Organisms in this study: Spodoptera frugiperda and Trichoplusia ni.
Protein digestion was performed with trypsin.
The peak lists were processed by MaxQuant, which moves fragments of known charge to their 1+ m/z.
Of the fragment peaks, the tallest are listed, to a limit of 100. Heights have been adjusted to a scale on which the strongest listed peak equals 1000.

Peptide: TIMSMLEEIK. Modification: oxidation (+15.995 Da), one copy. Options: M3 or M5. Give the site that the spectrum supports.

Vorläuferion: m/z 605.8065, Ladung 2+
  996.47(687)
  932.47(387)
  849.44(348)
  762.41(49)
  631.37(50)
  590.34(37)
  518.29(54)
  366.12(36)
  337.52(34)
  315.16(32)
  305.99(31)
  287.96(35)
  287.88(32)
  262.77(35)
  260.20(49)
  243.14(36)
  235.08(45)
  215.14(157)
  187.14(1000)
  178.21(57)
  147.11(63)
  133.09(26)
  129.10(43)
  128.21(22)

The modification is located at M3, i.e. TIM(+15.99)SMLEEIK. The site that agrees with y6 at 762.41 and y7 at 849.44 is M3 and not M5.

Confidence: very high
What each peak is: 129.10: y1-H2O, 147.11: y1, 187.14: a2, 215.14: b2, 235.08: int. M(+15.99)S, 243.14: int. LE, 260.20: y2, 366.12: int. M(+15.99)SM, 518.29: y4, 631.37: y5, 762.41: y6, 849.44: y7, 932.47: y8-CH4SO, 996.47: y8